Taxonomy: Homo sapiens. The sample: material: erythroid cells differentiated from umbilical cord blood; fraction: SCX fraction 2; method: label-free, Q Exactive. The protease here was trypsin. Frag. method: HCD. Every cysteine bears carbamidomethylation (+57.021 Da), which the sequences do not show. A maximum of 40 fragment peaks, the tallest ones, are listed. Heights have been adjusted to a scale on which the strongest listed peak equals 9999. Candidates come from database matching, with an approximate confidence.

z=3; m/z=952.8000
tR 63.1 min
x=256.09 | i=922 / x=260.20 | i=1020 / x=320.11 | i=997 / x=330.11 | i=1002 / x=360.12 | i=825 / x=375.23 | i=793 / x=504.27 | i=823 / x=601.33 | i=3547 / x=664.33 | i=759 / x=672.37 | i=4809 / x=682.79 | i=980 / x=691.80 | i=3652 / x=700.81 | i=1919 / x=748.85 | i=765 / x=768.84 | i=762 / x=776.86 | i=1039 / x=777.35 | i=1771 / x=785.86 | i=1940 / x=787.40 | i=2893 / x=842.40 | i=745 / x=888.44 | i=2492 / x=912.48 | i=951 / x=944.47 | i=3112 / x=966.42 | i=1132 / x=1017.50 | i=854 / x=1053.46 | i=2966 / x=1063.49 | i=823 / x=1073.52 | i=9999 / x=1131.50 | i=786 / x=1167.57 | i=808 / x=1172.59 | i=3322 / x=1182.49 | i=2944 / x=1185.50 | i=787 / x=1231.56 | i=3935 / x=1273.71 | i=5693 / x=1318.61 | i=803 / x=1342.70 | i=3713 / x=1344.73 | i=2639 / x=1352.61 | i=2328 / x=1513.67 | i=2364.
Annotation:
m/z 375.23: y3
m/z 504.27: y4
m/z 601.33: y5
m/z 672.37: y6
m/z 787.40: y7
m/z 888.44: y8
m/z 1073.52: y10
m/z 1172.59: y11
m/z 1342.70: y13
m/z 1185.50: b10
m/z 700.81: b12^2+
m/z 1513.67: b13
m/z 785.86: b14^2+
m/z 842.40: b15^2+
m/z 1053.46: b9-H2O
m/z 691.80: b12-H2O^2+
m/z 748.85: b13-NH3^2+
m/z 776.86: b14-H2O^2+
m/z 777.35: b14-NH3^2+
m/z 1167.57: b22-H2O^2+
Top candidate: ETEQDRPSQNNTIGLVGQTDAPEVTR via the M+1 peak
Conf.: probable
Modified residues: none
Chemical formula: C116H191N37O47
Intensity explained: 61%
From protein: Integrator complex subunit 2 (INTS2, Q9H0H0)
Neutral mass: 2855.378 Da (M+1 peak)